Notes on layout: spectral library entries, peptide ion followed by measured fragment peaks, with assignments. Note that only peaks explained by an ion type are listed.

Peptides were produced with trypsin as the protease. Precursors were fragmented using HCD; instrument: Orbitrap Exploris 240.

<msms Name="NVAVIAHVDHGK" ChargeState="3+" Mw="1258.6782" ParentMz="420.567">
<mass>110.071 129.102 130.086 147.113 186.124 204.135 214.119 284.197 341.194 382.195 438.739 488.273 514.786 523.790 555.286 692.344 763.386 876.466</mass>
<i>45 100 16 23 54 29 10 5 10 9 15 6 6 15 12 14 20 8</i>
<assignment>"Imm-H" "y1-H2O" "y1-NH3" "y1" "a2" "y2" "b2" "AVI internal" "y3" "y7++" "y8++" "y9++" "y10-H2O++" "y10++" "y5" "y6" "y7" "y8"</assignment>
</msms>
Confidence in the match: near certain, 99%